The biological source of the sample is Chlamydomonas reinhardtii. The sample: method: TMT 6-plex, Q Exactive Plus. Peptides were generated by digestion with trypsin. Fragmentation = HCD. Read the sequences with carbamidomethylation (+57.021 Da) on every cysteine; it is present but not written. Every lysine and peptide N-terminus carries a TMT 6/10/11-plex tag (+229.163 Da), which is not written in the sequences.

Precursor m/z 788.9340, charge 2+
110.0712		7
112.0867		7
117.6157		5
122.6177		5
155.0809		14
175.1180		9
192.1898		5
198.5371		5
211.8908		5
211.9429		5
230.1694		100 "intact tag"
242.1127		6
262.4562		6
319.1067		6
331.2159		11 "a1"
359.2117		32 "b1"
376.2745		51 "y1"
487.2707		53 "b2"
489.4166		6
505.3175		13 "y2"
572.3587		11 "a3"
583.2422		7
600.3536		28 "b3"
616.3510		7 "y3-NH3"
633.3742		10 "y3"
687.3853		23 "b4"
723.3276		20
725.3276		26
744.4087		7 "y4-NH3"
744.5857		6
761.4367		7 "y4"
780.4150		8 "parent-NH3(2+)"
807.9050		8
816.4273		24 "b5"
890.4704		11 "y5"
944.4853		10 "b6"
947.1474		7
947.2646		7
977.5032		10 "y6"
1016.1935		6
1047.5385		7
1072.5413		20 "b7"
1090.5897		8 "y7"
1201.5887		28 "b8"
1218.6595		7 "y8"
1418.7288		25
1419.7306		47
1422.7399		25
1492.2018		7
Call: EQLSEQQEK, probability 99%
PTMs: only the fixed ones | Theoretical neutral mass: 1575.8510 Da | Precursor error: +1.6 ppm | Cleavages seen: 8 of 8 | Protein match: Peptidase M3A/M3B catalytic domain-containing protein (CHLRE_01g023350v5, A0A2K3E673) | Observed mass: 1575.853 Da